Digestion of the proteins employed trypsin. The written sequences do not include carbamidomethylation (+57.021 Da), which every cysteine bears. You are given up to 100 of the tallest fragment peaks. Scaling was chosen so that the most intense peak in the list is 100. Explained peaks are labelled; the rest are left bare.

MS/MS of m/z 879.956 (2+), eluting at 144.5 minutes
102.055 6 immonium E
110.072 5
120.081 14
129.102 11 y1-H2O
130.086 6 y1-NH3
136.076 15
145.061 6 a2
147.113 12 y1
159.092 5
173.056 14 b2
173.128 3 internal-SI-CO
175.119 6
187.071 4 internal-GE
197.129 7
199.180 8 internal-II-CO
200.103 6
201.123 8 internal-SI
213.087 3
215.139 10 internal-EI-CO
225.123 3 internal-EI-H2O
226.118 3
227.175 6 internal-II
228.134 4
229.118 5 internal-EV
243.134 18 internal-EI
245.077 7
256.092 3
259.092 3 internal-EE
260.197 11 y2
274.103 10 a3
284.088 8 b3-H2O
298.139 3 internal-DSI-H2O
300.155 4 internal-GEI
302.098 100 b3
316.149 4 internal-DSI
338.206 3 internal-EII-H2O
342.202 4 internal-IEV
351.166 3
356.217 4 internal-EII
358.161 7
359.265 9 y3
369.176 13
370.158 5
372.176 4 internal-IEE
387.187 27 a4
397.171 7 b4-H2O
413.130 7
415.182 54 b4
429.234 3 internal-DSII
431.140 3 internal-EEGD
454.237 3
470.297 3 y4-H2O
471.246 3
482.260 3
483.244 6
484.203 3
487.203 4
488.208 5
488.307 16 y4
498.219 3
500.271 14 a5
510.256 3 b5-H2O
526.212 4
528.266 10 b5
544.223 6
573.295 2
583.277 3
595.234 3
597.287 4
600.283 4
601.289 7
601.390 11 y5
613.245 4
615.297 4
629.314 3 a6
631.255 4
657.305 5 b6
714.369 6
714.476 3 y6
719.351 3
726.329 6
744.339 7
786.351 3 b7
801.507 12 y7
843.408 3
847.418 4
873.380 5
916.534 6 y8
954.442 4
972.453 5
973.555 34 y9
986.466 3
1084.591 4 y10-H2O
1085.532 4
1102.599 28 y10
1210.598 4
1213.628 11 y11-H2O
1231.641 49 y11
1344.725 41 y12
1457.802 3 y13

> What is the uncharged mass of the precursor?
The m/z less the proton mass (1.00728), all multiplied by 2, is 1757.897 Da.

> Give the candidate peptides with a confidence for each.
DGEIIEEGDSIIEVIK (0.99)

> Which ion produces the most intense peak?
m/z 302.098 = b3; the first 3 residues (DGE), charge 1+.